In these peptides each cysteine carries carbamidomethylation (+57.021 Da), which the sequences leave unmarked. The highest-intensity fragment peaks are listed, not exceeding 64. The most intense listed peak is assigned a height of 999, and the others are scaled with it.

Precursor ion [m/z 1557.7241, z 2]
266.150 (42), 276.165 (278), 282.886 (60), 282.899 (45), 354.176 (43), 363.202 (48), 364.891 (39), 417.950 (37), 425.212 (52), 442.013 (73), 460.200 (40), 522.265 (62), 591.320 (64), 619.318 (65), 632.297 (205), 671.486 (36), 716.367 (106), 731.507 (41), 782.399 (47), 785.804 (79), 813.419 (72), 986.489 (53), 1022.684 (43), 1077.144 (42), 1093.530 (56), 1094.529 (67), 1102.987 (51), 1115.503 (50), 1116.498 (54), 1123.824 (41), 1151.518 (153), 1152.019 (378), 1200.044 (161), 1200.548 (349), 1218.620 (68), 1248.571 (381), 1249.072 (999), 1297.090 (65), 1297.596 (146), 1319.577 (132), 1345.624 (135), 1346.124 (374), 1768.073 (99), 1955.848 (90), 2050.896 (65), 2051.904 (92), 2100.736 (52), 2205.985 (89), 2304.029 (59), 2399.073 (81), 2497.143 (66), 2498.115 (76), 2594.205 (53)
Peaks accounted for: 276.165: y2 | 632.297: y6 | 1319.577: y15 | 2050.896: y22 | 1102.987: y24++ | 1151.518: y25++ | 2399.073: y26 | 1200.044: y26++ | 1248.571: y27++ | 1297.090: y28++ | 1345.624: y29++ | 354.176: b5 | 425.212: b6 | 522.265: b7 | 619.318: b8 | 716.367: b9 | 813.419: b10 | 591.320: a8 | 266.150: APP internal | 363.202: APPP internal | 1152.019: y25++ iso1 | 1200.548: y26++ iso1 | 1249.072: y27++ iso1 | 1297.596: y28++ iso1 | 1346.124: y29++ iso1 | 2051.904: y22 iso1
Possible peptides: {"APAGGAPPPPPPGPPPPPMDLGGSSGGGDSGPDTR": "90%"}
Molecular formula: C134H204N38O46S
Monoisotopic mass: 3113.4513 Da
Matched intensity: 75%
Bonds covered: 11 of 34
Neutral mass: 3113.434 Da
Residues the ladder does not order: A1-G5, P12-G13, P14-D20, L21-D29, S30-D33, T34-R35

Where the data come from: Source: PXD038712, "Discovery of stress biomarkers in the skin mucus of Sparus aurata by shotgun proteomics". The specimen is from Sparus aurata. Sample conditions: material: skin mucus; treatment: hypoxia. The digesting enzyme was trypsin. Recorded on Q Exactive.